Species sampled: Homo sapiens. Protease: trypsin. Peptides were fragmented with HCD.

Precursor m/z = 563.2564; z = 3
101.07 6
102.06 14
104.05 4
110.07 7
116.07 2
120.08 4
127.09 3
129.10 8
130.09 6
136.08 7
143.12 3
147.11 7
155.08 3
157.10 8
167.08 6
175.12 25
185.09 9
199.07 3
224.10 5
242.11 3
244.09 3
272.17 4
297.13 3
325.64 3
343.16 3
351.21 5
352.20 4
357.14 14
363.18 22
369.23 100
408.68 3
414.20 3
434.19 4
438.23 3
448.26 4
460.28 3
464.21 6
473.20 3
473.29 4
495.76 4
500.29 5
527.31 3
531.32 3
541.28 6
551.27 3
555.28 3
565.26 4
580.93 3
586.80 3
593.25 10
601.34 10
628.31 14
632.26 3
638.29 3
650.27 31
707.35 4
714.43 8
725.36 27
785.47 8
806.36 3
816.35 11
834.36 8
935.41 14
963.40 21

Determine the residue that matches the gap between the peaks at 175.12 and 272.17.
A gap of 97.05 fits proline (P), residue mass 97.05.

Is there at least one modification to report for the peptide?
Yes; carbamidomethylation on C3.

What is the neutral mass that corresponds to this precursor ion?
1686.747 Da. Working: subtract the proton mass 1.00728 from the m/z, then multiply by 3.

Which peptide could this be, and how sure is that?
RFC[Carbamidomethyl]EGPSEPSGDPPR
Reliability: 0.99

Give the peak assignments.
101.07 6 unassigned
102.06 14 immonium E
104.05 4 unassigned
110.07 7 unassigned
116.07 2 unassigned
120.08 4 immonium F
127.09 3 GP-CO internal
129.10 8 unassigned
130.09 6 unassigned
136.08 7 unassigned
143.12 3 unassigned
147.11 7 unassigned
155.08 3 GP internal
157.10 8 PS-CO internal
167.08 6 PS-H2O internal
175.12 25 y1
185.09 9 PS internal
199.07 3 unassigned
224.10 5 GPS-H2O internal
242.11 3 GPS internal
244.09 3 unassigned
272.17 4 y2
297.13 3 b4++
325.64 3 b5++
343.16 3 unassigned
351.21 5 y3-H2O
352.20 4 y3-NH3
357.14 14 PSGD internal
363.18 22 y7++
369.23 100 y3
408.68 3 b7-H2O++
414.20 3 unassigned
434.19 4 unassigned
438.23 3 unassigned
448.26 4 unassigned
460.28 3 unassigned
464.21 6 b3
473.20 3 b8-H2O++
473.29 4 unassigned
495.76 4 unassigned
500.29 5 unassigned
527.31 3 unassigned
531.32 3 unassigned
541.28 6 y5
551.27 3 unassigned
555.28 3 unassigned
565.26 4 a4
580.93 3 unassigned
586.80 3 unassigned
593.25 10 b4
601.34 10 unassigned
628.31 14 y6
632.26 3 unassigned
638.29 3 unassigned
650.27 31 b5
707.35 4 y7-H2O
714.43 8 unassigned
725.36 27 y7
785.47 8 unassigned
806.36 3 a7
816.35 11 b7-H2O
834.36 8 b7
935.41 14 a8
963.40 21 b8

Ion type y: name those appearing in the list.
y1, y2, y3, y5, y6 and y7.

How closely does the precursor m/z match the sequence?
A theoretical m/z of 563.2546 puts the error at +3.2 ppm.